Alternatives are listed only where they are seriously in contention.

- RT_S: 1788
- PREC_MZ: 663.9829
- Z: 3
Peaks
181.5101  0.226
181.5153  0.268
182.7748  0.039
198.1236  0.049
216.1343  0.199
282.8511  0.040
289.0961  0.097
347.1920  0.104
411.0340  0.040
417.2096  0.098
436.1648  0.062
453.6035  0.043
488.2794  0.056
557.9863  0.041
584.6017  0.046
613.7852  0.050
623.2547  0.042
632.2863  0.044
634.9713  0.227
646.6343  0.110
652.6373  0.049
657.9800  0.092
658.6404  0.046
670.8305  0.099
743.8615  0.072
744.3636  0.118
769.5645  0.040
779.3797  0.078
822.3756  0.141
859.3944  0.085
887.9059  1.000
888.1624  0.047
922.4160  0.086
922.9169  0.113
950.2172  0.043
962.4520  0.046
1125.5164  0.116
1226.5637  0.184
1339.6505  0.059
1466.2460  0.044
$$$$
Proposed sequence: SKGC[+57.0215]AFLTYENRTDAEK (confidence 99%)
Error: +0.3 ppm | Backbone bonds with an ion: 12 of 16 | Neutral mass: 1988.927 Da | Order not fixed by the main ion series: N11-D14, A15-E16
Assignments:
887.91,y15(2+)
634.97,y16(3+)
216.13,b2
1226.56,y10
822.38,b14(2+)
744.36,y12(2+) iso1
1125.52,y9
922.92,b16(2+) iso1
347.19,y3
417.21,y7(2+)
289.10,GC[+57.0215]A internal
657.98,precursor-18(3+)
922.42,b16(2+)
859.39,y14(2+)
779.38,y13(2+)
743.86,y12(2+)
436.16,GC[+57.0215]AF internal
1339.65,y11
613.79,y10(2+)
198.12,b2-18
962.45,y8

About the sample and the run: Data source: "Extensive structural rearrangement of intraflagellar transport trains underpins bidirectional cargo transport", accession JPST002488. Sample origin: Chlamydomonas reinhardtii. Conditions of this sample: strain: CC-4422 (dhc1b-3, mt+); genotype: dhc1b-3 temperature-sensitive dynein-2 heavy chain mutant; material: cilia; treatment: 34 °C for 10 hours, in situ DSSO cross-linking; medium: Tris-acetate-phosphate (TAP); extract: DSSO cross-linked peptides, size exclusion chromatography fraction; fraction: SEC B12. Proteins were subjected to digestion with trypsin. Which instrument? Orbitrap Eclipse.